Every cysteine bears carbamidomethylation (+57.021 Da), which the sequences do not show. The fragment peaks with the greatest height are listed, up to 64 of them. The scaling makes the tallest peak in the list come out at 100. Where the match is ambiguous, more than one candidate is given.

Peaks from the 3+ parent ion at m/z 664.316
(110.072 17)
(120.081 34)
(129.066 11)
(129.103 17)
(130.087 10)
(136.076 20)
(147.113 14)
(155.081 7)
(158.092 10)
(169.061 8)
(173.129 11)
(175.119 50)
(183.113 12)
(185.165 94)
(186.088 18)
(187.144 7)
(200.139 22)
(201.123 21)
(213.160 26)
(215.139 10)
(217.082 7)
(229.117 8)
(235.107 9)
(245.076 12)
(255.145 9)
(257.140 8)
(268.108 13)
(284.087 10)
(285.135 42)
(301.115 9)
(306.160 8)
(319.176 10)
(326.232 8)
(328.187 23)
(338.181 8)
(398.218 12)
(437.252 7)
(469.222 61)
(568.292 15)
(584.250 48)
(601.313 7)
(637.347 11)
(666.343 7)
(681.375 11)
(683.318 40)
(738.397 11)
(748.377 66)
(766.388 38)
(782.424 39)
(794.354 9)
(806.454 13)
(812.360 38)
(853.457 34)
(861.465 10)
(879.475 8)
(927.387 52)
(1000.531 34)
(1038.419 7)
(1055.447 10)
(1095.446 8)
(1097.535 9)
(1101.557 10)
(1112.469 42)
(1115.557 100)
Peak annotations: 175.12 is y1 +R; 306.16 is y2 +M; 469.22 is y3 +Y; 584.25 is y4 +D; 683.32 is y5 +V; 812.36 is y6 +E; 927.39 is y7 +D; 1055.45 is y8 +Q; 1112.47 is y9 +G; 285.14 is b2 +FH; 398.22 is b3 +I; 766.39 is b7; 879.48 is b8 +I; 158.09 is y1-NH3; 794.35 is y6-H2O; 1038.42 is y8-NH3; 1095.45 is y9-NH3; 748.38 is b7-H2O; 861.47 is b8-H2O; 257.14 is a2; 738.40 is a7; 186.09 is internal-GQ; 187.14 is internal-LT-CO; 201.12 is internal-EV-CO; 215.14 is internal-LT; 217.08 is internal-DE-CO; 229.12 is internal-EV; 245.08 is internal-DE; 301.12 is internal-GQD; 110.07 is H immonium; 120.08 is F immonium; 136.08 is Y immonium
Proposed sequence: FHIN[-17.0265]GLTIGQDEVDYMR [favoured, 70%]

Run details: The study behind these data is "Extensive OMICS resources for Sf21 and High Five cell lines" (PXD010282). The study covers Spodoptera frugiperda and Trichoplusia ni. Sample details: strain: Sf21; material: cells; extract: tryptic peptides, high pH reversed-phase prefractionated; method: MaxQuant Andromeda peak list, HCD FTMS. Digestion was done with trypsin. These are deconvoluted peaks, so an ion of higher charge, the precursor included, can appear at its 1+ m/z.